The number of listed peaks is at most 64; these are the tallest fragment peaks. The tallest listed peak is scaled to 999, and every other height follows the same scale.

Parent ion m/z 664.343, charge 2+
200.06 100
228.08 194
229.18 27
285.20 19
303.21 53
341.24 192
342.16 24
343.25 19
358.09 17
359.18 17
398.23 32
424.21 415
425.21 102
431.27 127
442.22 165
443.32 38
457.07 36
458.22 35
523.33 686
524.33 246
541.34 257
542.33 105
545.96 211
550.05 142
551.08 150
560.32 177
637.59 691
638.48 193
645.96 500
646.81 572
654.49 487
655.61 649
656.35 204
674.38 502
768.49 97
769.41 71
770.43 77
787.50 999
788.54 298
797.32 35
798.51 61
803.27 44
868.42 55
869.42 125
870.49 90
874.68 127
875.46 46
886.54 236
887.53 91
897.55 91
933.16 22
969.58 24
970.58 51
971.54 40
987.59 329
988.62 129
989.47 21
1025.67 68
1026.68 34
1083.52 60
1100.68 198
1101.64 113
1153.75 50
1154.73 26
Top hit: KEHELMEQKR 95%
Calculated monoisotopic mass: 1326.6714 Da
Bond coverage: 5 of 9
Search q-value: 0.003
Neutral mass: 1326.671 Da
Order not shown by the fragments: K1-L5
Peak identities:
  285.20 y(2)-H2O
  303.21 y(2)
  431.27 y(3)
  560.32 y(4)
  637.59 b(5)
  638.48 b(5) isotope
  655.61 precursor-H2O++
  768.49 b(6)
  787.50 y(6)-NH3
  788.54 y(6)-NH3 isotope
  897.55 b(7)
  1025.67 b(8)
  1026.68 b(8) isotope
  1153.75 b(9)
  1154.73 b(9) isotope

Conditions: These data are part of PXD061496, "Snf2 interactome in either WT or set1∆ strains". Sample from Saccharomyces cerevisiae. Experimental condition: material: Snf2-GFP affinity purification; extract: GFP nanobody pull-down, in-gel trypsin digest. The peptides result from digestion with trypsin. Instrument used: Orbitrap Fusion. Fragments were measured at unit resolution, so match them within 0.5 m/z.